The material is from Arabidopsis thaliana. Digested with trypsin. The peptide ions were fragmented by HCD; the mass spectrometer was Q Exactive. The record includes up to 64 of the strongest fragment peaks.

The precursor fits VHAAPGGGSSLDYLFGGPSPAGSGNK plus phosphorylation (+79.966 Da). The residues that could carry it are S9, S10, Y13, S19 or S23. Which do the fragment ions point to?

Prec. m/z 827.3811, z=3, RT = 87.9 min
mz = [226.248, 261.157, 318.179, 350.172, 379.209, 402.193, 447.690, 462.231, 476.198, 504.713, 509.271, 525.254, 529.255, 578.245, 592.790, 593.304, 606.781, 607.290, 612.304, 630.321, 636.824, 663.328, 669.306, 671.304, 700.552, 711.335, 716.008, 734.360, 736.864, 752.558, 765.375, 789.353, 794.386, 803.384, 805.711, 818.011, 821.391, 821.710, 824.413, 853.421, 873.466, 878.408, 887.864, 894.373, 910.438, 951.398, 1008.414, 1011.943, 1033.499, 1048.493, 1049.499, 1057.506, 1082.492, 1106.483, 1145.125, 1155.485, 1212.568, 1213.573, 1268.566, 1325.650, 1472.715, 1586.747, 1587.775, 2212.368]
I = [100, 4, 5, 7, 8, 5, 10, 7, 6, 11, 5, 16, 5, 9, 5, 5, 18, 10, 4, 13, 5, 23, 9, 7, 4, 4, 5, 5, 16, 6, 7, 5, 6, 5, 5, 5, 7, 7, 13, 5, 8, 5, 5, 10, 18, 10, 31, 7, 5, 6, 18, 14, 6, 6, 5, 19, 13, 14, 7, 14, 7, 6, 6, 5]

There is a fit between y5 at 462.231 and y7 at 630.321 and S19, and none between y5 at 462.231 and y7 at 630.321 and S23. Fits S19, not Y13: b14²⁺ at 663.328, y11 at 1008.414 and y12 at 1155.485. The observation of b14²⁺ at 663.328, y11 at 1008.414 and y12 at 1155.485 is consistent with S19 and inconsistent with S10. It is on S19, making the peptide VHAAPGGGSSLDYLFGGPS(ph)PAGSGNK.

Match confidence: 99%
Ion assignments: y2 at 261.157; y3 at 318.179; y8-H3PO4²⁺ at 350.172; b4 at 379.209; b10-H2O²⁺ at 402.193; y9²⁺ at 447.690; y5 at 462.231; y10²⁺ at 476.198; y11²⁺ at 504.713; b12²⁺ at 525.254; y12-H3PO4²⁺ at 529.255; y12²⁺ at 578.245; b13²⁺ at 606.781; y7-H2O at 612.304; y7 at 630.321; b14²⁺ at 663.328; b9 at 734.360; b15²⁺ at 736.864; b16²⁺ at 765.375; b10-H2O at 803.384; b10 at 821.391; p-NH3³⁺ at 821.710; y10-H3PO4 at 853.421; y9 at 894.373; y11-H3PO4 at 910.438; y10 at 951.398; y11 at 1008.414; b12 at 1049.499; y12-H3PO4 at 1057.506; y12 at 1155.485; b13 at 1212.568; b13 iso1 at 1213.573; y13 at 1268.566; b14 at 1325.650; b15 at 1472.715; b17 at 1586.747